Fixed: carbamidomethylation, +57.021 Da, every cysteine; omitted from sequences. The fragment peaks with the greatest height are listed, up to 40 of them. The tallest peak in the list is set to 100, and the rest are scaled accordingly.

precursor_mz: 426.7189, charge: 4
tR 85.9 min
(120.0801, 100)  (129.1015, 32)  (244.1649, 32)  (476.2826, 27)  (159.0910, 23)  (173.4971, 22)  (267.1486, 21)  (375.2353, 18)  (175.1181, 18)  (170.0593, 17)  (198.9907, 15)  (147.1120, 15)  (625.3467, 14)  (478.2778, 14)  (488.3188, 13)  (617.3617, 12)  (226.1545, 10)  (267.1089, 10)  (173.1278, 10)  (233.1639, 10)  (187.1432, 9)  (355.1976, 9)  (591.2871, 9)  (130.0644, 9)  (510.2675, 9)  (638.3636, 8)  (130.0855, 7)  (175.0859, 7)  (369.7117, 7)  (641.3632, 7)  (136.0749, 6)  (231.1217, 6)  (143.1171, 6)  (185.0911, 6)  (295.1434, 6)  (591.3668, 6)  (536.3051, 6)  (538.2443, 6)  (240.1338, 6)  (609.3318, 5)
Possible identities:
1) FFWGNAETLKHEPK - very likely
PTMs: none
Chemical formula: C81H114N20O21
Error: -0.1 ppm
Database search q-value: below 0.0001
Source protein: Nardilysin (Nrdc, Q8BHG1)
Position in protein: 354-367
Protein's organism: Mus musculus
Residues the ladder does not order: W3-G4, N5-L9, H11-E12
Identified fragments:
- 147.1120: y1
- 244.1649: y2
- 510.2675: y4
- 638.3636: y5
- 295.1434: b2
- 538.2443: b4
- 129.1015: y1-18
- 130.0855: y1-17
- 226.1545: y2-18
- 355.1976: y3-18
- 267.1486: a2
- 267.1089: internal-HE
- 120.0801: immonium F
- 159.0910: immonium W

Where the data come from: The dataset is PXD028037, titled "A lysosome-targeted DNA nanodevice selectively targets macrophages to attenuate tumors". Species: Mus musculus. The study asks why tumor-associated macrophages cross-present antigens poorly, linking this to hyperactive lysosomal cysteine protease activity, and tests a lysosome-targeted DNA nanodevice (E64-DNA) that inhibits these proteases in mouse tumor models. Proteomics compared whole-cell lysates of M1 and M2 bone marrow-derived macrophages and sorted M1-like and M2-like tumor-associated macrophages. The enzyme used for digestion was trypsin. MS2 spectra: HCD, acquired on Orbitrap Fusion Lumos.